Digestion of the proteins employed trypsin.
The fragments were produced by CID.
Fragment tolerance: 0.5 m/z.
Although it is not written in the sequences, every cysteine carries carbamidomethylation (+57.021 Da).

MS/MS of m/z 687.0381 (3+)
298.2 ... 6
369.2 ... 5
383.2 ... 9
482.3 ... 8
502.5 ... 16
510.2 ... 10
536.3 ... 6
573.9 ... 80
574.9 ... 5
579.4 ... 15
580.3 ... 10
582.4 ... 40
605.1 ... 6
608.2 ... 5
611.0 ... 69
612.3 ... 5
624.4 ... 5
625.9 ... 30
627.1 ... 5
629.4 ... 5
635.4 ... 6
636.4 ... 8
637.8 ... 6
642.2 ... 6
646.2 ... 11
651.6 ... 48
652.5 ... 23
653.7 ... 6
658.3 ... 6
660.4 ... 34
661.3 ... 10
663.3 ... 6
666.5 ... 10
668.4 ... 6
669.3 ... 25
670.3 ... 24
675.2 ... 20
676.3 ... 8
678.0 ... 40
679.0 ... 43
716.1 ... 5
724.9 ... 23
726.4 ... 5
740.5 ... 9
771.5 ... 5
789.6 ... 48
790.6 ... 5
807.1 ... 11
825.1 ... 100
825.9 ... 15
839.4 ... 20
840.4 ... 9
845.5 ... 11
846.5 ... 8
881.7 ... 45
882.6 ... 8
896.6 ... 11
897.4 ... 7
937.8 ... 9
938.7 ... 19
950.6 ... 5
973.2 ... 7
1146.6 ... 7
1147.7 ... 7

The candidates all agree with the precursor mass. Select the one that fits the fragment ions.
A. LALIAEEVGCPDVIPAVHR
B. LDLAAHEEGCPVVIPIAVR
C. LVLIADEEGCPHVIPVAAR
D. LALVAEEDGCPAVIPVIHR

A (LALIAEEVGCPDVIPAVHR).

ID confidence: 99%
Annotated peaks: 298.2 = b3, 482.3 = y4 or b5, 502.5 = y9²⁺, 579.4 = y5, 582.4 = y10²⁺, 611.0 = y11²⁺, 625.9 = y17³⁺ or b12-H2O²⁺, 660.4 = y12²⁺, 724.9 = y13²⁺, 740.5 = b7, 789.6 = y14²⁺ or b15²⁺, 825.1 = y15²⁺ or b16²⁺, 839.4 = b8, 840.4 = b8 M+1, 881.7 = y16²⁺, 896.6 = b9, 897.4 = b9 M+1, 937.8 = y17²⁺, 1146.6 = y10-NH3